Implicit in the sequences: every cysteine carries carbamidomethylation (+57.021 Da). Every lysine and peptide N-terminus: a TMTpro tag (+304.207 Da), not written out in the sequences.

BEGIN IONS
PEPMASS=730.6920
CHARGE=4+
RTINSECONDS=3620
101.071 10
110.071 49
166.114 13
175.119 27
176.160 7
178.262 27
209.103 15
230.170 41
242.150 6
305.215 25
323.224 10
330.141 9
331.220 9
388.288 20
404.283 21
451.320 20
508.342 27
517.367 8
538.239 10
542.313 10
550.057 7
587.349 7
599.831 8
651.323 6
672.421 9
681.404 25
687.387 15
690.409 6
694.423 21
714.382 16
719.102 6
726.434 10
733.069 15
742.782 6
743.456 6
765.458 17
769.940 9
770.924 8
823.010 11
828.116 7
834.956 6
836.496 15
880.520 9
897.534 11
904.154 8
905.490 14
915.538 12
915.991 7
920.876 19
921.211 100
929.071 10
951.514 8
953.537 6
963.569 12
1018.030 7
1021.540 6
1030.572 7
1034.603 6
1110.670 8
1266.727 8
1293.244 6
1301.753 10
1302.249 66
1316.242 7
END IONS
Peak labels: y(1)+ +K 451.32, y(2)+ +G 508.34, y(3)+ +W 694.42, y(4)+ +A 765.46, y(5)+ +A 836.50, y(10)+++ 672.42, b(1)+ +V 404.28, b(2)+ +L 517.37, b(6)+ 905.49, b(9)++ +KSN 769.94, b(12)+++ +IKA 719.10, b(13)+++ +A 742.78, precursor-NH3++++ 726.43, intact tag 305.22
Peptide call: VLSGEDKSNIKAAWGK (confidence 0.99)
PTMs: only the fixed ones; Calculated monoisotopic mass: 2918.7336 Da; Matched intensity: 22%; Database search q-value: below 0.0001; Residues the ladder does not order: S3-D6, K7-N9, I10-K11

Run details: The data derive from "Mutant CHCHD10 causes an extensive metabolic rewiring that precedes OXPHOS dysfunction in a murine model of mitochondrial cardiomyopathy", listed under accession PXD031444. The biological source of the sample is Mus musculus. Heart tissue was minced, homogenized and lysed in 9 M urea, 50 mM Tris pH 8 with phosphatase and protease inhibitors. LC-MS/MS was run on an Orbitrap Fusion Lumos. The sample: material: heart. The digesting enzyme was trypsin. Fragmentation was carried out by HCD, with Orbitrap Fusion Lumos as the instrument.